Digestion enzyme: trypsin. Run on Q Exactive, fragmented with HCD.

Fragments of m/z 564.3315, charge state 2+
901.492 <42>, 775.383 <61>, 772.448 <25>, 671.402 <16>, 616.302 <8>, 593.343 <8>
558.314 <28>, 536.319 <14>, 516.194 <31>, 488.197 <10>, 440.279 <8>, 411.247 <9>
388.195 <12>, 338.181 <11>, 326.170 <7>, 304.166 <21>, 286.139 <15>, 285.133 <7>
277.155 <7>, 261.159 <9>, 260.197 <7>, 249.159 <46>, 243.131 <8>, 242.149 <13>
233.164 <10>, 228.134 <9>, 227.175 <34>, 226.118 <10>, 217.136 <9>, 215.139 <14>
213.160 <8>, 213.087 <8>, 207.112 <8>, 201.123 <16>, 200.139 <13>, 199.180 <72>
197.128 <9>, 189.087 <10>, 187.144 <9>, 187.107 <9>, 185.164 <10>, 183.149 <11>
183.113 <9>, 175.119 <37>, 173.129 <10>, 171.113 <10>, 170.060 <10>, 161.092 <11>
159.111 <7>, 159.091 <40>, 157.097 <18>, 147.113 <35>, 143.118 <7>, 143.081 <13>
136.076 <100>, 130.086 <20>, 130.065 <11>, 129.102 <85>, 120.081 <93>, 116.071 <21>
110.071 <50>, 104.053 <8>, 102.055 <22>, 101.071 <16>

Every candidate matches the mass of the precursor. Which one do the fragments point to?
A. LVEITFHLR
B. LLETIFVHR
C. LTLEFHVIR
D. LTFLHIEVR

B
How many b and y ions match? 2 for A, 7 for B, 3 for C and 2 for D.

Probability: 0.99
Marked peaks:
- E immonium, 102.055
- H immonium, 110.071
- F immonium, 120.081
- y_1, 175.119
- a_2, 199.180
- b_2, 227.175
- y_3, 411.247
- y_4, 558.314
- y_5, 671.402
- y_6, 772.448
- y_7, 901.492